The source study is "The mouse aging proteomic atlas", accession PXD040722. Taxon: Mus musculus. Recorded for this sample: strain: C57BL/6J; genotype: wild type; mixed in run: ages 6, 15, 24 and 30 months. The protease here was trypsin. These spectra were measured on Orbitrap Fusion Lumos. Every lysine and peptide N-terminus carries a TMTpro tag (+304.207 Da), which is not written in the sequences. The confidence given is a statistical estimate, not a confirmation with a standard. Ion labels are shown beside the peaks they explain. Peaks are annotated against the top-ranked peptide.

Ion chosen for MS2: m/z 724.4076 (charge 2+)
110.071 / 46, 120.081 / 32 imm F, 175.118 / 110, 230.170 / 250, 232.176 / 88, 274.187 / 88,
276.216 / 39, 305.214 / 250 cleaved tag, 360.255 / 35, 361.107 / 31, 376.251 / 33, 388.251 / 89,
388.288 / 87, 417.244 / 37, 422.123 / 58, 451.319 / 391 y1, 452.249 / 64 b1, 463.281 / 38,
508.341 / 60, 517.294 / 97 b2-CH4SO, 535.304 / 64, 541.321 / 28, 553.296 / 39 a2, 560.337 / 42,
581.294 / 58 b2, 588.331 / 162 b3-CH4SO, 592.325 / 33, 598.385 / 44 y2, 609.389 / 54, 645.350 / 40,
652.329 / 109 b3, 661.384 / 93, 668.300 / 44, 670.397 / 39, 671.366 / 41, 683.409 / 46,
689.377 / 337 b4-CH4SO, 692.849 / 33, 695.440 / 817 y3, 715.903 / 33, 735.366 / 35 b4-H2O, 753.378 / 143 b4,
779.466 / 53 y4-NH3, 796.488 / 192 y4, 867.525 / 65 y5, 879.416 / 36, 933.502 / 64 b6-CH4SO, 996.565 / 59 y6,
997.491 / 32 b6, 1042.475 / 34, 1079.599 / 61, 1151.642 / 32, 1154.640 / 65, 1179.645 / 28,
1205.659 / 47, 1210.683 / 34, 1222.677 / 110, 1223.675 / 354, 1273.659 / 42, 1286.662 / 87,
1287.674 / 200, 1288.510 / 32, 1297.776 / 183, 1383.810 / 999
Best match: M[+15.9949]EATPFK - confident, 99%
Modifications: oxidation on M1; Elemental formula: C53[13C]14H108N10[15N]4O18S; Error: -2.2 ppm; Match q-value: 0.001; Residues whose order the peaks leave open: none